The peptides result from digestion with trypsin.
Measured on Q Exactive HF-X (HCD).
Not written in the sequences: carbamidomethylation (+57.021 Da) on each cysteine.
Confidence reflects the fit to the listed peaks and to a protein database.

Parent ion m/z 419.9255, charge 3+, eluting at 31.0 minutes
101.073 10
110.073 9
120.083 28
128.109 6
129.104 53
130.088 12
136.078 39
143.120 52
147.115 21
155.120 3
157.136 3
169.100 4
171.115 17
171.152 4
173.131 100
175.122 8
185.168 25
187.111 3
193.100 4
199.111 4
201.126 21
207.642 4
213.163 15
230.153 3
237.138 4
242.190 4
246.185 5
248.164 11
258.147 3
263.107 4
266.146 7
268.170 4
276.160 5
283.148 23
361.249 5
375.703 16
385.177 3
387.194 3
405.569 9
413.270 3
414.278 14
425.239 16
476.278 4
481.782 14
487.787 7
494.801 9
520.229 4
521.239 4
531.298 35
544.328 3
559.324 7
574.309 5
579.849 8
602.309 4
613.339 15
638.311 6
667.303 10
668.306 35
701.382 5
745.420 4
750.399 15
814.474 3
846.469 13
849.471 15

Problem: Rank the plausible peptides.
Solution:
#1 VALKTETTPAVK, probability 99%

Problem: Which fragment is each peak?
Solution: 147.12 (y1); 246.19 (y2); 414.28 (y4); 207.64 (y4(2+)); 745.42 (y7); 846.47 (y8); 487.79 (y9(2+)); 544.33 (y10(2+)); 579.85 (y11(2+)); 171.12 (b2); 129.10 (y1-18); 130.09 (y1-17); 143.12 (a2); 268.17 (int PAV)

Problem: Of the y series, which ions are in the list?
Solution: y1, y2, y4, y7, y8, y9, y10 and y11.

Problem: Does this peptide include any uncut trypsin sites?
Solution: 1 in total, after K4.